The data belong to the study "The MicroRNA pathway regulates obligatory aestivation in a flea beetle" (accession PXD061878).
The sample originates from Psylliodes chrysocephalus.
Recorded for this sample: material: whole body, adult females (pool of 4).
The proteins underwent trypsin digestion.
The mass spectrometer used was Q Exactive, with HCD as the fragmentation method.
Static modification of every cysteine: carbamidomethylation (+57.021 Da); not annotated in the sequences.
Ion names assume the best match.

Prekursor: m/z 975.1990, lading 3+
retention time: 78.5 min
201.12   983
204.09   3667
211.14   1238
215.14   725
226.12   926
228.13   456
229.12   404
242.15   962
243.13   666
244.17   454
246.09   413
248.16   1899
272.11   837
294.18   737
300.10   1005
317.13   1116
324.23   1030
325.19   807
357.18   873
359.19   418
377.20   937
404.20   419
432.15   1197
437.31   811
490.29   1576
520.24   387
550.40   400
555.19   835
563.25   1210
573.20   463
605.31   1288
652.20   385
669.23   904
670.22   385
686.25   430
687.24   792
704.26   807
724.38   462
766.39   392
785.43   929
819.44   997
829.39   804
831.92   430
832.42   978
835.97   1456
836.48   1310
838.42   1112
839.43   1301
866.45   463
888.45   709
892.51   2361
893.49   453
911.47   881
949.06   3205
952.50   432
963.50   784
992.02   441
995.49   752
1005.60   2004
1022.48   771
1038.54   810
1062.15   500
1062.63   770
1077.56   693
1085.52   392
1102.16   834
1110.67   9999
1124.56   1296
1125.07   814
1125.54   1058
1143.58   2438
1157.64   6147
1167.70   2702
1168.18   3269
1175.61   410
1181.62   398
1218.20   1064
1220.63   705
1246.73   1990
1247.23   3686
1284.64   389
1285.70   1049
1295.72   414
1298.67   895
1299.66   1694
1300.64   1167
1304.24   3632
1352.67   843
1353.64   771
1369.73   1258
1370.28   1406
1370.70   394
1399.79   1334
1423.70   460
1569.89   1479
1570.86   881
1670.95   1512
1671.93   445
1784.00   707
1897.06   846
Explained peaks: 248.16 y2, 377.20 y3, 490.29 y4, 605.31 y5, 819.44 y7, 1157.64 y11, 1399.79 y13, 1569.89 y15, 785.43 y15++, 1670.95 y16, 835.97 y16++, 1784.00 y17, 892.51 y17++, 949.06 y18++, 1005.60 y19++, 1062.15 y20++, 1110.67 y21++, 1167.70 y22++, 1218.20 y23++, 1246.73 y24++, 1304.24 y25++, 1369.73 y26++, 317.13 b3, 432.15 b4, 704.26 b7, 359.19 y3-H2O, 1102.16 y21-NH3++, 1295.72 y25-NH3++, 300.10 b3-NH3, 573.20 b6-NH3, 686.25 b7-H2O, 687.24 b7-NH3, 952.50 b19-NH3++, 201.12 int. ID-CO, 211.14 int. PI, 215.14 int. LT, 226.12 int. PGA, 228.13 int. IN, 229.12 int. ID, 242.15 int. GAL, 243.13 int. IE, 246.09 int. NM, 324.23 int. PII, 325.19 int. NPI, 437.31 int. PIIL, 550.40 int. PIILL, 1247.23 y24++ M+1
Peptide matches: {"ANMDGTNPIILLTGINKPGALTIDIETK": "99%"}
Monoisotopic mass: 2922.5736 Da | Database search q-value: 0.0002 | Source protein: EGF-like domain-containing protein (PSYICH_LOCUS15298, A0A9P0GMN0) | Order not shown by the fragments: A1-N2, G14-I15, N16-K17, P18-L21, T22-I23, T27-K28